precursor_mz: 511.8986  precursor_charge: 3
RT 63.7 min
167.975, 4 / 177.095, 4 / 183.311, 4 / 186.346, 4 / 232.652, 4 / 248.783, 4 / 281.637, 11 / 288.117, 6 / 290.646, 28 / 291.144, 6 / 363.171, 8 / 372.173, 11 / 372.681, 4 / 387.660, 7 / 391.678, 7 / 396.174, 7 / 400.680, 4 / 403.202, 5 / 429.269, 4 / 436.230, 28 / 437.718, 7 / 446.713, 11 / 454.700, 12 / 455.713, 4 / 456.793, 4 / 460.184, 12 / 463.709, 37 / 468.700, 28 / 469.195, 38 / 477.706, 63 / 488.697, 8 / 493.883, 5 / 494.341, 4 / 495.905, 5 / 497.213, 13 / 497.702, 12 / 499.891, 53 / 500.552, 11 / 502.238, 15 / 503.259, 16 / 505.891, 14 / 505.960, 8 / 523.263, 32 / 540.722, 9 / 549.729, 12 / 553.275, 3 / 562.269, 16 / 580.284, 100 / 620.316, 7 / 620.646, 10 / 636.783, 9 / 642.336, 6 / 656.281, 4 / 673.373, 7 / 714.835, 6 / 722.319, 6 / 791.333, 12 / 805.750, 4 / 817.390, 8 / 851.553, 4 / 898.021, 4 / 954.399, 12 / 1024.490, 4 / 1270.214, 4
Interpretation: NFRGGSDGYGSGRGF
Assignment confidence: 90%
Also possible: nothing close
Mods: none
Precursor mass error: -1.1 ppm
Cleavages seen: 5 of 14
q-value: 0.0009
Observed mass: 1532.674 Da
Assignments:
ion	m/z
y4	436.230
y5	523.263
y6	580.284
y6(2+)	290.646
y7(2+)	372.173
y13(2+)	636.783
b8	791.333
b8(2+)	396.174
b9	954.399
b9(2+)	477.706
b11(2+)	549.729
y6-H2O	562.269
y6-H2O(2+)	281.637
y7-H2O(2+)	363.171
y8-H2O(2+)	391.678
b8-NH3(2+)	387.660
b9-H2O(2+)	468.700
b9-NH3(2+)	469.195
b10-H2O(2+)	497.213
b10-NH3(2+)	497.702
b11-H2O(2+)	540.722
p-H2O(3+)	505.891

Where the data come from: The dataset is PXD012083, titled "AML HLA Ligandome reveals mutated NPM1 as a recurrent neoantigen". The sample is from Homo sapiens. The study profiles HLA class I and class II (HLA-DR) ligandomes of primary acute myeloid leukemia tumor samples and two AML cell lines to look for endogenous neoantigens from recurrent shared mutations such as NPM1. Thirteen patient PBMC samples were each measured three times with complementary acquisition methods on an Orbitrap Elite, and the cell lines were measured on a Fusion Lumos. Recorded for this sample: material: peripheral blood mononuclear cells; clinical group: acute myeloid leukemia; extract: HLA-bound peptides (immunoprecipitation). A protease was not used on the sample before the peptides were measured. Fragmented using CID.